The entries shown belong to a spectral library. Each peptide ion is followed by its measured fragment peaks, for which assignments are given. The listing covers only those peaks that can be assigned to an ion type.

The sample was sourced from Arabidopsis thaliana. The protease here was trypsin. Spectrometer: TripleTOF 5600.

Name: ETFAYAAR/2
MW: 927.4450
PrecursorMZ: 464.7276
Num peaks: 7
317.195 61 y3
360.157 17 b3-H2O
431.197 26 b4-H2O
480.257 100 y4
551.303 94 y5
698.363 66 y6
799.400 9 y7
Estimated confidence: 99%

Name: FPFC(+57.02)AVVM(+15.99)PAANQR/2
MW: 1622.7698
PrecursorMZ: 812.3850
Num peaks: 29
217.131 21 a2
286.156 6 y2-NH3
374.190 12 b3-H2O
392.198 23 b3
400.192 8 y3-NH3
476.194 42 int(PFC(+57.02)A)
552.224 17 b4
559.292 6 y5
575.265 22 int(PFC(+57.02)AV)
595.269 8 a5
623.259 23 b5
639.326 12 y6-NH3
656.347 100 y6
674.330 14 int(PFC(+57.02)AVV)
722.340 39 b6
739.383 63 y7-CH4SO
803.387 47 y7
821.395 21 b7
838.451 69 y8-CH4SO
902.452 46 y8
937.516 59 y9-CH4SO
968.427 18 b8
1001.522 41 y9
1008.552 46 y10-CH4SO
1072.544 19 y10
1168.583 73 y11-CH4SO
1232.578 41 y11
1315.655 63 y12-CH4SO
1379.658 43 y12
Estimated confidence: 99%